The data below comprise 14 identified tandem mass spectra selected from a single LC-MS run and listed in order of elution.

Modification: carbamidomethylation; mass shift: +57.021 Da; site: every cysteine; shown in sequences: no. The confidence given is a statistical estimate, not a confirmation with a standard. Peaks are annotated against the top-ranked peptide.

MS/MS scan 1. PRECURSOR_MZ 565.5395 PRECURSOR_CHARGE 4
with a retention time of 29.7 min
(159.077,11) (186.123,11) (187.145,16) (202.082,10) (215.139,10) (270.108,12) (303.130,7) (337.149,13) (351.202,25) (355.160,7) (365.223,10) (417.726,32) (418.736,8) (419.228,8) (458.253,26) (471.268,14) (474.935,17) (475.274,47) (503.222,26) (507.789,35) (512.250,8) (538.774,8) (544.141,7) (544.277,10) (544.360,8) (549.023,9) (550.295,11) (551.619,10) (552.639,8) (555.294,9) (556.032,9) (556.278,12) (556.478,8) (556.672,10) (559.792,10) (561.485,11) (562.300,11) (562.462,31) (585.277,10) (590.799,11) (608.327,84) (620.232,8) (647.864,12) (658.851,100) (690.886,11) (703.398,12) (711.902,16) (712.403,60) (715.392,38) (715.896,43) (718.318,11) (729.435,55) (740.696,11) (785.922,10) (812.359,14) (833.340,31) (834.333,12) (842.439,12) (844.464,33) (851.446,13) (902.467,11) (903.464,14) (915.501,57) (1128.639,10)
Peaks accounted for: 159.077 = b2; 187.145 = int. TL-CO; 202.082 = int. SN; 215.139 = int. TL; 270.108 = b3-H2O; 303.130 = int. TSN; 365.223 = y6++; 458.253 = y8++; 507.789 = y9++; 608.327 = y11++; 658.851 = y12++; 712.403 = y6-NH3; 715.392 = y13++; 715.896 = y13++ isotope; 729.435 = y6; 812.359 = b9-H2O; 842.439 = y16-H2O++; 844.464 = y7; 851.446 = y16++; 915.501 = y8
Potential peptides:
1. GTENGVNGTLTSNVADSPRNKK (confidence 90%)
Calculated mass: 2258.1251 Da | From protein: Translocating chain-associated membrane protein 1 (TRAM1, Q15629) | Location: 349-370 | Taxon: Homo sapiens

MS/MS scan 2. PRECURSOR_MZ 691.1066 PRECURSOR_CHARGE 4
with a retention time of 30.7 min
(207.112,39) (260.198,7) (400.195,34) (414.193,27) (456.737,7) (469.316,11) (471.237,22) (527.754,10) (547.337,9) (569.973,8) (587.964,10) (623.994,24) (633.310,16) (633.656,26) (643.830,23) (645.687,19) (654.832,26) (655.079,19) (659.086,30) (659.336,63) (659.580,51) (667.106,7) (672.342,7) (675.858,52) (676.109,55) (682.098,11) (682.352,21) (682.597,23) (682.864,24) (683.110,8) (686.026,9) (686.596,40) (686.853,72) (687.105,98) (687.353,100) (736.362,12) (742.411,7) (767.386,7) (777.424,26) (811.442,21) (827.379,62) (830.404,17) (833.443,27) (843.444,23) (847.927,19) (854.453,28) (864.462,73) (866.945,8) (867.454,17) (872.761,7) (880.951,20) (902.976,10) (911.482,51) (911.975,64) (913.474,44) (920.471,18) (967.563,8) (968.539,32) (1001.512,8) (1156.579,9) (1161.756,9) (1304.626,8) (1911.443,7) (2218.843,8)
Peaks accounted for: 207.112 = a2; 414.193 = b7++; 527.754 = b9++; 547.337 = y4; 569.973 = y14+++; 633.310 = b16+++; 645.687 = y16+++; 686.596 = parent-H2O++++; 686.853 = parent-NH3++++; 687.105 = parent-NH3++++ isotope; 687.353 = parent-NH3++++ 2nd isotope; 742.411 = y12++; 767.386 = b13++; 777.424 = y6; 827.379 = b7; 854.453 = y14++; 864.462 = y7; 880.951 = b15++; 902.976 = y15-NH3++; 911.482 = y15++; 1001.512 = y8
Potential peptides:
1. SFSRPDHLNSHVRQVHSTERPFK (confidence 90%)
Calculated mass: 2760.3957 Da | From protein: Myc-associated zinc finger protein (MAZ, P56270) | Location: 345-367 | Taxon: Homo sapiens

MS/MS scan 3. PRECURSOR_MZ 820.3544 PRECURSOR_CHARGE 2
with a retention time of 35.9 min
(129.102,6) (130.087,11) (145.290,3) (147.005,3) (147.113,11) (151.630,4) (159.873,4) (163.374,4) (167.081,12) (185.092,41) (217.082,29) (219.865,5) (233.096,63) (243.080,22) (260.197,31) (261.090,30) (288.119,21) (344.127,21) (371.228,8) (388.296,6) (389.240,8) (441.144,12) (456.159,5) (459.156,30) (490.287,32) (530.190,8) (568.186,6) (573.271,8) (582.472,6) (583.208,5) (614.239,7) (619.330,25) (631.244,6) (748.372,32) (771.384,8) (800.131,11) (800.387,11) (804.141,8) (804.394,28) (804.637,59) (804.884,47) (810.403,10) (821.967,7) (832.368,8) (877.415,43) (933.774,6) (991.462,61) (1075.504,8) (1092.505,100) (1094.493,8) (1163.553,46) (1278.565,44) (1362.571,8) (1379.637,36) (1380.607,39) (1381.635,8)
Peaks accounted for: 129.102 = y1-H2O; 130.087 = y1-NH3; 147.113 = y1; 217.082 = int. TD; 233.096 = a2; 243.080 = b2-H2O; 260.197 = y2; 261.090 = b2; 288.119 = int. TDA; 344.127 = b3-H2O; 371.228 = y3-H2O; 389.240 = y3; 459.156 = b4-H2O; 490.287 = y4; 530.190 = b5-H2O; 573.271 = y10-H2O++; 619.330 = y5; 631.244 = b6-H2O; 748.372 = y6; 877.415 = y7; 991.462 = y8; 1092.505 = y9; 1163.553 = y10; 1278.565 = y11
Potential peptides:
1. EMTDATNEEETEIK (confidence 99%)
Calculated mass: 1638.6931 Da | From protein: Zinc finger protein 532 (ZNF532, Q9HCE3) | Location: 1120-1133 | Taxon: Homo sapiens

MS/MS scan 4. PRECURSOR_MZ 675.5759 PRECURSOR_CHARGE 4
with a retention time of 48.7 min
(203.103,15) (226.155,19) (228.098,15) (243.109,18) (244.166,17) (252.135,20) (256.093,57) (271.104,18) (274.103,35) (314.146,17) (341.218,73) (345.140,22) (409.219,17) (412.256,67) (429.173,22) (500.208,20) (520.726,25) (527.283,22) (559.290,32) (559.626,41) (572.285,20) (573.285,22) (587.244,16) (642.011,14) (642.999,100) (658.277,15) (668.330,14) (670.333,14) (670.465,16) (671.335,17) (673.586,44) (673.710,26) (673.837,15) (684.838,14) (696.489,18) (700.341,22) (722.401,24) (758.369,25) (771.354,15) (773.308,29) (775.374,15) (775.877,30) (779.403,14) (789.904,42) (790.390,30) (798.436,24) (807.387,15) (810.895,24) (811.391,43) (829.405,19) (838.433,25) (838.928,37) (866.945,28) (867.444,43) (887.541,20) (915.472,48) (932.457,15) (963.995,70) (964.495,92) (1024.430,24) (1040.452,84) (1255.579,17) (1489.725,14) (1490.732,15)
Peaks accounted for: 226.155 = y2-H2O; 243.109 = int. GGQ; 244.166 = y2; 252.135 = int. PPG; 256.093 = b3-H2O; 274.103 = b3; 314.146 = int. AGGQ; 341.218 = y3; 345.140 = b4; 412.256 = y4; 520.726 = y10++; 527.283 = y5; 559.290 = y16+++; 559.626 = y16+++ isotope; 587.244 = b7; 642.999 = y19+++; 658.277 = b8; 684.838 = y13++; 771.354 = y7; 773.308 = b9; 789.904 = y15++; 838.433 = y16++; 838.928 = y16++ isotope; 866.945 = y17++; 867.444 = y17++ isotope; 915.472 = y18++; 963.995 = y19++; 964.495 = y19++ isotope; 1024.430 = b12; 1040.452 = y10; 1255.579 = y12
Potential peptides:
1. DSAAGGQADPPGPPLLSKPGDEDDAPPK (confidence 99%)
Calculated mass: 2698.2722 Da | From protein: AT-rich interactive domain-containing protein 1B (ARID1B, Q8NFD5) | Location: 247-274 | Taxon: Homo sapiens

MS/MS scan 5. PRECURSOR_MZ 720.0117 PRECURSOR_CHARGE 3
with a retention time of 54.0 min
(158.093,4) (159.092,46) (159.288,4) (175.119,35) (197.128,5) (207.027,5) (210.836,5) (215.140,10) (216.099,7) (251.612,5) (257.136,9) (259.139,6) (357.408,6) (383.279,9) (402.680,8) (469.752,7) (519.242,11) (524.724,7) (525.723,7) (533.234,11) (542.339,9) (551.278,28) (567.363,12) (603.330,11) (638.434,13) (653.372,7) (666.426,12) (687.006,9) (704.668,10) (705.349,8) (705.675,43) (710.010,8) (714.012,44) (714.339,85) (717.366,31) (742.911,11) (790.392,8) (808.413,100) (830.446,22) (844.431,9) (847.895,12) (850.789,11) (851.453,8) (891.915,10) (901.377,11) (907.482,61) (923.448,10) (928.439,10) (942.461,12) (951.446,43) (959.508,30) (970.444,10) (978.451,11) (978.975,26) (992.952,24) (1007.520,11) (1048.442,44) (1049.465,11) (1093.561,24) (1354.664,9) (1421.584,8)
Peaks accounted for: 158.093 = y1-NH3; 159.092 = W immonium; 175.119 = y1; 257.136 = b2; 259.139 = y2-NH3; 402.680 = b7++; 524.724 = b9-NH3++; 533.234 = b9++; 551.278 = y5; 714.012 = parent-H2O+++; 714.339 = parent-NH3+++; 808.413 = y8; 847.895 = b15++; 907.482 = y9; 951.446 = y17++; 1048.442 = b9-NH3; 1093.561 = y10; 1354.664 = y12
Potential peptides:
1. [Carbamyl]-GRSSCGRNFWVSGLSSTTR (confidence 99%)
Calculated mass: 2157.0134 Da | From protein: Scaffold attachment factor B1 (SAFB, Q15424) | Location: 400-418 | Taxon: Homo sapiens

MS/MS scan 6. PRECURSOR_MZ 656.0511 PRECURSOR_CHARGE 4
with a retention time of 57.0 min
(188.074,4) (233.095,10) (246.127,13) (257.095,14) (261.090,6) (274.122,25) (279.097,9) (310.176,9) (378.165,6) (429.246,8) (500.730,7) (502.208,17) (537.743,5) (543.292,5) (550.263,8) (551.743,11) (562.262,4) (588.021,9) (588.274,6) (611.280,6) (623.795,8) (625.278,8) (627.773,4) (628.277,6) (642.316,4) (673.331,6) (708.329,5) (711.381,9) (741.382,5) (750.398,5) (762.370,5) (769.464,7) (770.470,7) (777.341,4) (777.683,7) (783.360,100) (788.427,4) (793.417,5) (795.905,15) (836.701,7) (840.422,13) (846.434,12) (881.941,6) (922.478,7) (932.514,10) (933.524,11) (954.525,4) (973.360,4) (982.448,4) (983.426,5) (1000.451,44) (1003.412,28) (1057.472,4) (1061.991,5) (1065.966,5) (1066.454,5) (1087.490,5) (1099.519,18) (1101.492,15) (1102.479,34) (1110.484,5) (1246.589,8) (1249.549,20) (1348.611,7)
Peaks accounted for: 246.127 = a2; 274.122 = b2; 500.730 = y8++; 550.263 = y9++; 623.795 = y10++; 673.331 = y11++; 711.381 = y6; 783.360 = y19+++; 836.701 = y20+++; 840.422 = y7; 982.448 = y8-H2O; 983.426 = y8-NH3; 1000.451 = y8; 1099.519 = y9; 1246.589 = y10
Potential peptides:
1. LCPENFRDEDVFVCESRYSAK (confidence 90%)
Calculated mass: 2620.1686 Da | From protein: Protein polybromo-1 (PBRM1, Q86U86) | Location: 1046-1066 | Taxon: Homo sapiens

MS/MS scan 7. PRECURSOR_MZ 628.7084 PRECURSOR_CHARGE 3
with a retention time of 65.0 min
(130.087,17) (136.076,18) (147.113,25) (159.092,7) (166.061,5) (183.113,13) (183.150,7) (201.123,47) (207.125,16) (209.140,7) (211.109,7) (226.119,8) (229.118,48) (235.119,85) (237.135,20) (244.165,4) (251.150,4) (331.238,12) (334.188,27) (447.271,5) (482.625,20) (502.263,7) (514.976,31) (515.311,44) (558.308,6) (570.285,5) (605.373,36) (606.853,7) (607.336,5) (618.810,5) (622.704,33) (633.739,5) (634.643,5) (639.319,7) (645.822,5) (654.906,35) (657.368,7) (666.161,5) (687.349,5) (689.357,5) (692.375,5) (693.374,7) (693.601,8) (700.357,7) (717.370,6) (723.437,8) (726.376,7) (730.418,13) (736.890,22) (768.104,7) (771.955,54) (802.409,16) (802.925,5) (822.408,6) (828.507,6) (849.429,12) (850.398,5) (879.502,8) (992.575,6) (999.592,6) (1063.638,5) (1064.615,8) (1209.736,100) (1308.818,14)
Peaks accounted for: 130.087 = y1-NH3; 147.113 = y1; 201.123 = a2; 207.125 = int. PH-CO; 209.140 = int. HV-CO; 211.109 = b2-H2O; 229.118 = b2; 235.119 = int. PH; 237.135 = int. HV; 331.238 = y3; 334.188 = int. PHV; 447.271 = int. VLPH; 514.976 = y14+++; 515.311 = y14+++ isotope; 558.308 = b5-H2O; 605.373 = y11++; 622.704 = parent-H2O+++; 654.906 = y12++; 657.368 = b6-H2O; 723.437 = y13++; 730.418 = y6; 771.955 = y14++; 828.507 = y15++; 999.592 = y9; 1209.736 = y11; 1308.818 = y12
Potential peptides:
1. EVLPHVPLGVIQRDLAK (confidence 99%)
Calculated mass: 1883.0993 Da | From protein: Lipid droplet-regulating VLDL assembly factor AUP1 (AUP1, Q9Y679) | Location: 306-322 | Taxon: Homo sapiens

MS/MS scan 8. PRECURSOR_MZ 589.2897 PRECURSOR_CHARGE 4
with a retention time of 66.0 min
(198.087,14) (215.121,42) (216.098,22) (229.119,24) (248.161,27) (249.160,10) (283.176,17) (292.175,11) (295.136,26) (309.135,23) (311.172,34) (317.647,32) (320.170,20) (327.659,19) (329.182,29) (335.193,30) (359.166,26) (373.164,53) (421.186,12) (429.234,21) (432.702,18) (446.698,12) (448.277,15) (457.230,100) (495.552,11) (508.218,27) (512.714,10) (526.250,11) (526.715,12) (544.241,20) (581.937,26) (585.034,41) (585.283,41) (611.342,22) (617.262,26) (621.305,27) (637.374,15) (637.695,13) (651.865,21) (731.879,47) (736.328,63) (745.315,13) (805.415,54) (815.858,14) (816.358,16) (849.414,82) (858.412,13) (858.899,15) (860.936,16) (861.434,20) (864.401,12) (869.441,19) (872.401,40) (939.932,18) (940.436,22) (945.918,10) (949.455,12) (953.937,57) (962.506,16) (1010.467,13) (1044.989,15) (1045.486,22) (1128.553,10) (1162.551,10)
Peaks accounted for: 229.119 = b3++; 248.161 = y2; 292.175 = a2; 309.135 = b4++; 320.170 = b2; 335.193 = y3; 373.164 = b5++; 429.234 = a3; 446.698 = b6++; 448.277 = y4; 457.230 = b3; 526.715 = b7++; 544.241 = b11+++; 581.937 = b12+++; 585.034 = parent-NH3++++; 585.283 = parent-NH3++++ isotope; 611.342 = y5; 617.262 = b4; 651.865 = y10++; 731.879 = y11++; 745.315 = b5; 805.415 = y12++; 815.858 = b11++; 816.358 = b11++ isotope; 860.936 = y13-NH3++; 861.434 = y13-NH3++ isotope; 869.441 = y13++; 872.401 = b12++; 949.455 = y14++; 953.937 = b13++; 1010.467 = b14++; 1044.989 = b15-H2O++; 1045.486 = b15-NH3++
Potential peptides:
1. RYHCQFCFQRFLYLSTK (confidence 99%)
Calculated mass: 2353.1248 Da | From protein: Zinc finger and BTB domain-containing protein 38 (ZBTB38, Q8NAP3) | Location: 1093-1109 | Taxon: Homo sapiens

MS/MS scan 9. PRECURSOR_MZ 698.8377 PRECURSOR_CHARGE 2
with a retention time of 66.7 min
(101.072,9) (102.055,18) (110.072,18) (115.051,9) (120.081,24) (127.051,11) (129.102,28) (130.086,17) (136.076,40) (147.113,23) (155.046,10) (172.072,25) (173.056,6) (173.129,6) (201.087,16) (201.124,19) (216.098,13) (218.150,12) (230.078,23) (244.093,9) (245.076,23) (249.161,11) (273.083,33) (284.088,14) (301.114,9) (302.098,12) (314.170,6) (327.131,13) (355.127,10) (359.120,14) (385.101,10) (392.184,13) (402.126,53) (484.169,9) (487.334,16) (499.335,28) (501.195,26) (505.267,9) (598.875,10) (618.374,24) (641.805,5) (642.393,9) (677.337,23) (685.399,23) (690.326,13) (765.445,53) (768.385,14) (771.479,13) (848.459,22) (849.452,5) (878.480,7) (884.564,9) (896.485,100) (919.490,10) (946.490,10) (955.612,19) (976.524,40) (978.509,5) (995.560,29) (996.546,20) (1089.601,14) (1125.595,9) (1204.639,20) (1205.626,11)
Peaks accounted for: 102.055 = E immonium; 120.081 = F immonium; 129.102 = y1-H2O; 130.086 = y1-NH3; 147.113 = y1; 201.124 = y2-NH3; 218.150 = y2; 273.083 = b3; 284.088 = int. GDE-H2O; 302.098 = int. GDE; 402.126 = b4; 487.334 = y4; 501.195 = b5; 618.374 = y5; 690.326 = parent-NH3++; 765.445 = y6; 896.485 = y7; 995.560 = y8
Potential peptides:
1. [Carbamyl]-GGDEVMFMRIAK (confidence 99%)
Calculated mass: 1395.6639 Da | From protein: Translocation protein SEC63 homolog (SEC63, Q9UGP8) | Location: 136-147 | Taxon: Homo sapiens
Apparently also in the isolation window: GNEAELYIDIGAYGEPRVK, charge 3, m/z 698.69; its peaks: 172.072 = b2; 301.114 = b3; 499.335 = y4; 685.399 = y6; 848.459 = y7; 976.524 = y9; 1089.601 = y10; 1204.639 = y11

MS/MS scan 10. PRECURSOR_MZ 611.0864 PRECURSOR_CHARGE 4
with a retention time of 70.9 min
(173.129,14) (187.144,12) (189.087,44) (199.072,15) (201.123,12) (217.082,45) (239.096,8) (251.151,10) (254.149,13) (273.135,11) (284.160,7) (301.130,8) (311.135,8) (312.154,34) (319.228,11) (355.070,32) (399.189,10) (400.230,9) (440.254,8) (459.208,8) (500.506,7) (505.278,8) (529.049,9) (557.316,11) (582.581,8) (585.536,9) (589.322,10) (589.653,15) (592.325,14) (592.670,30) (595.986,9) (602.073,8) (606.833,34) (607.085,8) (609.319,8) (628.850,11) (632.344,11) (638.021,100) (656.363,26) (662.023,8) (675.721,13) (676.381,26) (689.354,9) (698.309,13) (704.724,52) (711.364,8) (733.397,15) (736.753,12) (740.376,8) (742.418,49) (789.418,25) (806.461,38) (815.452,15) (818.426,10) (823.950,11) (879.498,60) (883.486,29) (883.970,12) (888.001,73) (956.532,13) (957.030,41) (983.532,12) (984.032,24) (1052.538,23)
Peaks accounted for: 173.129 = int. LS-CO; 189.087 = a2; 199.072 = b2-H2O; 201.123 = int. LS; 217.082 = b2; 251.151 = int. IH; 273.135 = int. HY-CO; 301.130 = int. HY; 312.154 = b3-H2O; 399.189 = b4-H2O; 592.325 = y14+++; 606.833 = parent-NH3++++; 607.085 = parent-NH3++++ isotope; 638.021 = y15+++; 675.721 = y16+++; 704.724 = y17+++; 742.418 = y18+++; 806.461 = y13++; 879.498 = y14-NH3++; 888.001 = y14++; 956.532 = y15++
Potential peptides:
1. DTLSIHYLMLPRVREELIDK (confidence 90%)
Calculated mass: 2440.3148 Da | From protein: Isoleucine--tRNA ligase, cytoplasmic (IARS1, P41252) | Location: 797-816 | Taxon: Homo sapiens

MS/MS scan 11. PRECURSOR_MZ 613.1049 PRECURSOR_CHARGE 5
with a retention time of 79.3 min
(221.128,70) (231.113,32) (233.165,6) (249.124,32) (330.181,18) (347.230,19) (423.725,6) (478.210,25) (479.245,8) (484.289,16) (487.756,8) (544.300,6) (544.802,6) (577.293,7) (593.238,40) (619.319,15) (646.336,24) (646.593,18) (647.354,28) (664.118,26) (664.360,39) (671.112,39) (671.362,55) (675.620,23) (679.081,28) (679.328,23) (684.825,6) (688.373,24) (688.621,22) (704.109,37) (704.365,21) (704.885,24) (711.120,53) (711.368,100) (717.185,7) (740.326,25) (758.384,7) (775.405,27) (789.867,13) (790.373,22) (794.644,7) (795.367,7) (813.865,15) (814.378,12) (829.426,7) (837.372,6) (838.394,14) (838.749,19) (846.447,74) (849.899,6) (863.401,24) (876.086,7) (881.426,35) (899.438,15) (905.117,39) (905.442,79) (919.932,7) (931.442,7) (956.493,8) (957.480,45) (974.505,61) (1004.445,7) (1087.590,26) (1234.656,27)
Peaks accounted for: 221.128 = a2; 231.113 = b2-H2O; 249.124 = b2; 330.181 = b3-H2O; 347.230 = y3; 423.725 = y7++; 479.245 = y8-NH3++; 484.289 = y4; 487.756 = y8++; 544.300 = y9++; 544.802 = y9++ isotope; 647.354 = y5; 758.384 = y6-NH3; 775.405 = y6; 829.426 = y7-NH3; 846.447 = y7; 849.899 = b14++; 881.426 = y21+++; 905.117 = y22+++; 905.442 = b22+++; 956.493 = y8-H2O; 957.480 = y8-NH3; 974.505 = y8; 1087.590 = y9; 1234.656 = y10
Potential peptides:
1. FTVAESCDRIKDEFQFLQAQYHSLK via the M+1 peak (confidence 90%)
Calculated mass: 3059.4811 Da | From protein: Transducin-like enhancer protein 3 (TLE3, Q04726) | Location: 20-44 | Taxon: Homo sapiens

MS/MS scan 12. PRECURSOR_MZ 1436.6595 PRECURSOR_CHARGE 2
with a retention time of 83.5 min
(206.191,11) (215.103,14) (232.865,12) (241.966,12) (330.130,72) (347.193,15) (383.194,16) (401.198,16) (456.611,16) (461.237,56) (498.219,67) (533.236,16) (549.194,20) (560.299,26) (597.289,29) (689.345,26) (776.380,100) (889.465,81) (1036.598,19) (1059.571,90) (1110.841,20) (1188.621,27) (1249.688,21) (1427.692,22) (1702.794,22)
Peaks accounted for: 215.103 = b2; 330.130 = b3; 347.193 = y3; 461.237 = y4; 498.219 = b5-H2O; 560.299 = y5; 597.289 = b6-H2O; 689.345 = y6; 776.380 = y7; 889.465 = y8; 1059.571 = y10; 1188.621 = y11; 1427.692 = y13-NH3
Potential peptides:
1. DVDVSVYDFEEEQQEGLLSEVNAEK via the M+1 peak (confidence 90%)
Calculated mass: 2870.2982 Da | From protein: Transcriptional repressor CTCF (CTCF, P49711) | Location: 220-244 | Taxon: Homo sapiens

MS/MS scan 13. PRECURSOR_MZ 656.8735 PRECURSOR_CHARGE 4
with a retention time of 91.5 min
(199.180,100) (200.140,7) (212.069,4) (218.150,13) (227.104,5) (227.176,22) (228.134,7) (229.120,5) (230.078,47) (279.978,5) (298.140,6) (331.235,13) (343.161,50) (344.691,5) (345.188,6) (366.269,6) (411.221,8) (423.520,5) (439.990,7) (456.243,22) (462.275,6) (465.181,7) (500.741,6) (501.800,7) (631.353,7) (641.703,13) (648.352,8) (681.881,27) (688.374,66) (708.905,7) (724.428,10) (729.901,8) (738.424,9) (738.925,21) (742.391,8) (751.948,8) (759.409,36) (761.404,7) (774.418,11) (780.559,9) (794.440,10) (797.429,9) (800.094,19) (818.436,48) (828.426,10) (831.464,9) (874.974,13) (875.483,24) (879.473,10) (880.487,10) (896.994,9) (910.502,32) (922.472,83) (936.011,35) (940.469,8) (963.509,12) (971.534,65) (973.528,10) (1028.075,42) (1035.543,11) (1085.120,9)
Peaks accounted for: 199.180 = a2; 200.140 = y2-H2O; 218.150 = y2; 227.104 = int. PE; 227.176 = b2; 228.134 = int. NL; 229.120 = int. LD; 230.078 = int. DN; 298.140 = int. APE; 331.235 = y3; 343.161 = int. LDN; 344.691 = y6++; 456.243 = b4; 462.275 = y4; 688.374 = y6; 759.409 = y7; 879.473 = y15++; 922.472 = y8; 936.011 = y16++; 971.534 = y17++; 1028.075 = y18++
Potential peptides:
1. LLDNLLALIRTHNTLYAPEMLAK via the M+1 peak (confidence 90%)
Calculated mass: 2622.4567 Da | From protein: Exportin-5 (XPO5, Q9HAV4) | Location: 772-794 | Taxon: Homo sapiens

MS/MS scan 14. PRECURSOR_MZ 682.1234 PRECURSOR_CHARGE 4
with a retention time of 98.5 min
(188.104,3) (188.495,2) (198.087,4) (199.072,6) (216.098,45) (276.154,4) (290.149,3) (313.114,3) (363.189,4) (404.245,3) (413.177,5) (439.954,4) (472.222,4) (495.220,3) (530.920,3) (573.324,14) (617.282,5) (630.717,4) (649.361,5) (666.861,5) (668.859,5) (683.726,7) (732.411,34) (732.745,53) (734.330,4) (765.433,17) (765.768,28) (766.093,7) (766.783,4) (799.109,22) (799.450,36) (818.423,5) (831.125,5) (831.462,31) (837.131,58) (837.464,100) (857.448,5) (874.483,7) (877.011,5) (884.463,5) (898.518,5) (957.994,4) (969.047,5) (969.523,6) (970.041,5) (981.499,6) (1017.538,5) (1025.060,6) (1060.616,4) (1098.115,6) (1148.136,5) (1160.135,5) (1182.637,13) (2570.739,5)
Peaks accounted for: 188.104 = a2; 198.087 = b2-H2O; 199.072 = b2-NH3; 216.098 = b2; 276.154 = y2; 313.114 = b3-NH3; 363.189 = y3; 413.177 = b4-H2O; 573.324 = y5; 732.411 = y18+++; 732.745 = y18+++ isotope; 765.433 = y19+++; 765.768 = y19+++ isotope; 799.109 = y20+++; 799.450 = y20+++ isotope; 837.131 = y21+++; 837.464 = y21+++ isotope; 1060.616 = y9; 1098.115 = y18++
Potential peptides:
1. SQNTVFCGRIQLFLARLFPLSEK via the M+1 peak (confidence 90%)
Calculated mass: 2723.4581 Da | From protein: THO complex subunit 1 (THOC1, Q96FV9) | Location: 150-172 | Taxon: Homo sapiens

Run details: Species sampled: Homo sapiens. The protease used was trypsin. Fragmentation | HCD.